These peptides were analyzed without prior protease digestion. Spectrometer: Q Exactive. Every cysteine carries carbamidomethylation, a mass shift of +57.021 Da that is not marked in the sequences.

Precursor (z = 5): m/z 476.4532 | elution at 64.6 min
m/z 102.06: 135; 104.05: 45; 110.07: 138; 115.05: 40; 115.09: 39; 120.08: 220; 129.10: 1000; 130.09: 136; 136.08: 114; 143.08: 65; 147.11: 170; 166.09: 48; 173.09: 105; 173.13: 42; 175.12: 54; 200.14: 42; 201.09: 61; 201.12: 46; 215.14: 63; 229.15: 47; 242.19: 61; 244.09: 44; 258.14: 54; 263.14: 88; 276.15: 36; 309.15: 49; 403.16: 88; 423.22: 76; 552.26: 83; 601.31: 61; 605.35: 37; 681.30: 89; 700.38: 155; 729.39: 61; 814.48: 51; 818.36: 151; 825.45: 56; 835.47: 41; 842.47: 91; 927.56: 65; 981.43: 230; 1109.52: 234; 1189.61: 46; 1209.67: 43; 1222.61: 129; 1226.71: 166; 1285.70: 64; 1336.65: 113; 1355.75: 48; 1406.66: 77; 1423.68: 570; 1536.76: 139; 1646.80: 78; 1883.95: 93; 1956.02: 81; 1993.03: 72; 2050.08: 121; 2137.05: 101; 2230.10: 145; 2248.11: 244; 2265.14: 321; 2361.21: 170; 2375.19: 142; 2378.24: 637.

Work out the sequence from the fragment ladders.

The precursor at m/z 476.4532 with charge 5+ has a neutral mass of 2377.230 Da.

With water plus a proton (19.018) as the starting point, the y ladder from the C-terminus reads:
y1 147.11: +128.09 = K
y2 276.15: +129.04 = E
y3 423.22: +147.07 = F
y4 552.26: +129.04 = E
y5 681.30: +129.04 = E
y6 818.36: +137.06 = H
y7 981.43: +163.07 = Y
y8 1109.52: +128.09 = K
y9 1222.61: +113.09 = L/I
y10 1336.65: +114.04 = N
y11 1423.68: +87.03 = S
y12 1536.76: +113.08 = L/I
y? 2137.05: +600.29 = an unread stretch
y? 2265.14: +128.09 = K
Mass difference, last y ion to MH+: 113.10 = L/I

Take a proton (1.007) as the start and read the b series from the N-terminus:
b2 242.19: +241.18 = a gap consistent with K + L/I
b? 842.47: +600.28 = an unread stretch
b? 1956.02: +1113.55 = an unread stretch
Subtracting water and the last b ion from MH+: 404.21 = an unread stretch

That gives LK<gap 600.28>LSNLKYHEEFEK; these steps do not settle the rest. Any L could be I.

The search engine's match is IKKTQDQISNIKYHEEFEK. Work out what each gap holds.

KTQDQ weighs 600.287, for the gap of 600.28.
The peptide's calculated mass is 2377.228 Da.

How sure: firm
Peak identities: 102.06 -> immonium E; 110.07 -> immonium H; 120.08 -> immonium F; 129.10 -> y1-H2O; 130.09 -> y1-NH3; 136.08 -> immonium Y; 147.11 -> y1; 173.13 -> int IS-CO; 201.12 -> int IS; 242.19 -> b2; 244.09 -> int QD; 258.14 -> y2-H2O; 276.15 -> y2; 423.22 -> y3; 552.26 -> y4; 681.30 -> y5; 814.48 -> a7; 818.36 -> y6; 825.45 -> b7-NH3; 842.47 -> b7; 981.43 -> y7; 1109.52 -> y8; 1189.61 -> parent 2+; 1222.61 -> y9; 1336.65 -> y10; 1406.66 -> y11-NH3; 1423.68 -> y11; 1536.76 -> y12; 1646.80 -> y13-H2O; 1956.02 -> b16; 2137.05 -> y17; 2248.11 -> y18-NH3; 2265.14 -> y18